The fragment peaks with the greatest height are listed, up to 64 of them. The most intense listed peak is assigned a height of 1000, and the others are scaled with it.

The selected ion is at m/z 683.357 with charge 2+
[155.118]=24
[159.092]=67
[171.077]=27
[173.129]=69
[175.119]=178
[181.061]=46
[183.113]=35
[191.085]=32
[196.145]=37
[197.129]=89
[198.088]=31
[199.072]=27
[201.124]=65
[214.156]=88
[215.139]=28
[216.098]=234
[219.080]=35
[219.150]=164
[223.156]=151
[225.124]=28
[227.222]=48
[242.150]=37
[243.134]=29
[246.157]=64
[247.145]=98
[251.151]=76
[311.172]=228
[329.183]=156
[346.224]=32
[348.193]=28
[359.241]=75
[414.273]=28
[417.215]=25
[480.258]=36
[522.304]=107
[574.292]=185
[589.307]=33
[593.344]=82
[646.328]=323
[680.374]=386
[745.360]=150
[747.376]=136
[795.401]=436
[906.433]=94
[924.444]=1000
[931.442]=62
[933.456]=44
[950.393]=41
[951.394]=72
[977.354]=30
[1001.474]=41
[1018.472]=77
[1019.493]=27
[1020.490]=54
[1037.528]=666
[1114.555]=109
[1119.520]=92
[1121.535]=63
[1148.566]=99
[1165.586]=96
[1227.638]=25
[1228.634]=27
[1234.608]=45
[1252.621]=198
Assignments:
mz,ion
924.444,y8
1037.528,y9
795.401,y7
680.374,y6
216.098,internal-SQ
311.172,b3-18
1252.621,y11
574.292,y10-18^2+
175.119,y1
329.183,b3
522.304,y4
1148.566,y10-17
1165.586,y10
906.433,y8-18
214.156,internal-QI-28
593.344,y5
359.241,y3
173.129,a2
201.124,b2
246.157,y2
1234.608,y11-18
242.150,internal-QI
183.113,b2-18
198.088,internal-SQ-18
243.134,internal-IE
225.124,internal-IE-18
215.139,internal-IE-28
Call: ISQIEDSAYLAR
Conf.: 0.99
Protein match: Erlin-2 (erlin2, A3QK16)
Location: 241-252
Organism: Danio rerio
Likely co-fragmented peptide: VFTSWTGGGAAASR (2+), giving b2 247.145, b3 348.193, y7 589.307, y8 646.328, y9 747.376, y10 933.456, y11 1020.490, y12 1121.535

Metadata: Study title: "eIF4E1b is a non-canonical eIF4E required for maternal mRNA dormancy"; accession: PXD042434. Organism: Danio rerio. The peptides result from digestion with trypsin. Ion dissociation was performed by HCD.